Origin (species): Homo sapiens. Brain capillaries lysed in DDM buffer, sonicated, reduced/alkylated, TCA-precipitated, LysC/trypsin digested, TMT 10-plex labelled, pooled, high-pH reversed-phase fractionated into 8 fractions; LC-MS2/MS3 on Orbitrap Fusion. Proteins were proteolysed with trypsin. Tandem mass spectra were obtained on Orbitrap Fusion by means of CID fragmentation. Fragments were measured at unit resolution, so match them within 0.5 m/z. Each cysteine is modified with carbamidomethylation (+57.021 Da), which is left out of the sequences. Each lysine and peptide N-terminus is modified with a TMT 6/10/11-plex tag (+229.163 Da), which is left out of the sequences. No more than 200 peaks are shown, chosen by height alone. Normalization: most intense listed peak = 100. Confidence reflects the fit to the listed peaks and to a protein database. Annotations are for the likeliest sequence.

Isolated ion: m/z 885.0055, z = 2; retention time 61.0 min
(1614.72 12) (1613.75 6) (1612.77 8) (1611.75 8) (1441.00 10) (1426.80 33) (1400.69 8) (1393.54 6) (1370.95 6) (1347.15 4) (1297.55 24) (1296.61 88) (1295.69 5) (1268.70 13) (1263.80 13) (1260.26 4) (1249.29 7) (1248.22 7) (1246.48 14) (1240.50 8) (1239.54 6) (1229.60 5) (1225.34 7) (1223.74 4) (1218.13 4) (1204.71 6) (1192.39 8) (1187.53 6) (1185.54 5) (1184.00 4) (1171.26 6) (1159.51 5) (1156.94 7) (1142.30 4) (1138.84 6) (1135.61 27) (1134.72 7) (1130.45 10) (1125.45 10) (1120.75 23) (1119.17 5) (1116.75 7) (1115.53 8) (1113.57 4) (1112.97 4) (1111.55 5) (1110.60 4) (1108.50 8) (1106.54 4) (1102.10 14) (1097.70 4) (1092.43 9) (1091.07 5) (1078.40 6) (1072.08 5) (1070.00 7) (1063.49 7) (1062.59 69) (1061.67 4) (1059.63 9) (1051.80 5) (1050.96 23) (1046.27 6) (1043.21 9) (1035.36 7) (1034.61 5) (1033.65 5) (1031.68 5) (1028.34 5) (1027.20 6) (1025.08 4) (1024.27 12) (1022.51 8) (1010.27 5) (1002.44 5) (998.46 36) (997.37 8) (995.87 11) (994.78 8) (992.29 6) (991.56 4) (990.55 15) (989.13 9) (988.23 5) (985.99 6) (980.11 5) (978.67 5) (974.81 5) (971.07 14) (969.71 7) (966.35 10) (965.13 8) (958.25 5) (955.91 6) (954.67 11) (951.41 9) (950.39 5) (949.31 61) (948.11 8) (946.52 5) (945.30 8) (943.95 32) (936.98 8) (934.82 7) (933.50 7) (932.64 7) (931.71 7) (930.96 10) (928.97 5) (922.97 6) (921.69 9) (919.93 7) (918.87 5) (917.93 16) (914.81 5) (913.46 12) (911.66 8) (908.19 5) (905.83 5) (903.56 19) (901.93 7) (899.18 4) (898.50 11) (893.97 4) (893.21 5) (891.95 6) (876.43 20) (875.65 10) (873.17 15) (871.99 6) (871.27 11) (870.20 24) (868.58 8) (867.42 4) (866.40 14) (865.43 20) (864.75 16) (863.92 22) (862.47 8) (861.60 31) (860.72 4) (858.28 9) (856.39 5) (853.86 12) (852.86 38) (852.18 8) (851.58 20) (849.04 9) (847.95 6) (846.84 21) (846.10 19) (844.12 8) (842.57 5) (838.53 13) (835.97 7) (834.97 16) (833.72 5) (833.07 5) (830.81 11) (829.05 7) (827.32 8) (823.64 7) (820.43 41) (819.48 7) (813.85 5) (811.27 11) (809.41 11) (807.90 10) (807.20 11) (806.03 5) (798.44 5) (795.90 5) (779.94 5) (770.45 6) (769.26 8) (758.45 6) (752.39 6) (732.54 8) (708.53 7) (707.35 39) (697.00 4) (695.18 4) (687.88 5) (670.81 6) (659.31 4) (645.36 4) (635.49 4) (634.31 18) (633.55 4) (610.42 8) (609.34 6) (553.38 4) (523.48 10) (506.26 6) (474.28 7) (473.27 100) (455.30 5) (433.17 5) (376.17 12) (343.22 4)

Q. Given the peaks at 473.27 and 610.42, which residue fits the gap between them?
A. The gap comes to 137.15. The residue that fits is histidine (H), residue mass 137.06.

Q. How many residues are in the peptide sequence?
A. Residues: 11.

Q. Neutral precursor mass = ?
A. 1767.996 Da, which is the difference m/z − 1.00728 multiplied by 2.

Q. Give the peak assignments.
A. 376.17 is y1 +K | 473.27 is y2 +P | 610.42 is y3 +H | 707.35 is y4 +P | 820.43 is y5 +L | 1135.61 is y8 +GEE | 1426.80 is y10 +YQ | 343.22 is b1 +I | 506.26 is b2 +Y | 634.31 is b3 +Q | 1062.59 is b7 | 1159.51 is b8 +P | 1296.61 is b9 +H | 455.30 is y2-H2O | 949.31 is y6 or b6 | 474.28 is y2 isotope | 635.49 is b3 isotope | 708.53 is y4 isotope | 1063.49 is b7 isotope | 1297.55 is b9 isotope

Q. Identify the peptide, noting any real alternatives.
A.
- IYQGEELPHPK	0.99